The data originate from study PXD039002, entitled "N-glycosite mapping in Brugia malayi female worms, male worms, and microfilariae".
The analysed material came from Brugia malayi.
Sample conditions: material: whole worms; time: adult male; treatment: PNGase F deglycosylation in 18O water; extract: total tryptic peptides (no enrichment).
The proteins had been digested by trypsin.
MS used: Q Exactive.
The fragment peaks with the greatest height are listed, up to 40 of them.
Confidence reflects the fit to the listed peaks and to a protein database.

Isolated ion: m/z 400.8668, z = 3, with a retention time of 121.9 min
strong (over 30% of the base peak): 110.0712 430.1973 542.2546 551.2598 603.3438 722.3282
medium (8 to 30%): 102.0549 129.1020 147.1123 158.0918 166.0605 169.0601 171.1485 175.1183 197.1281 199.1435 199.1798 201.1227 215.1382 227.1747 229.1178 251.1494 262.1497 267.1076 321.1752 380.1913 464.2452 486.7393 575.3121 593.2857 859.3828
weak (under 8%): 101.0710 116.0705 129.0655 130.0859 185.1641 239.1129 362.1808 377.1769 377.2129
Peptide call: VEIHEESTTR
Estimated confidence: 99%
Other candidates: n/a
PTMs: none; Molecular formula: C49H81N15O20; Precursor error: +0.3 ppm; Share of listed intensity explained: 63%; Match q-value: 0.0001; Precursor neutral mass: 1199.579 Da; Residues the ladder does not order: none
Annotation:
| m/z | ion |
|---|---|
| 102.0549 | imm E |
| 110.0712 | imm H |
| 158.0918 | y1-NH3 |
| 175.1183 | y1 |
| 201.1227 | a2 |
| 229.1178 | b2 |
| 239.1129 | int. HE-CO |
| 251.1494 | int. IH |
| 267.1076 | int. HE |
| 362.1808 | int. EIH-H2O |
| 377.2129 | y3 |
| 380.1913 | int. EIH |
| 430.1973 | y7++ |
| 464.2452 | y4 |
| 486.7393 | y8++ |
| 542.2546 | y9-H2O++ |
| 551.2598 | y9++ |
| 593.2857 | y5 |
| 722.3282 | y6 |
| 859.3828 | y7 |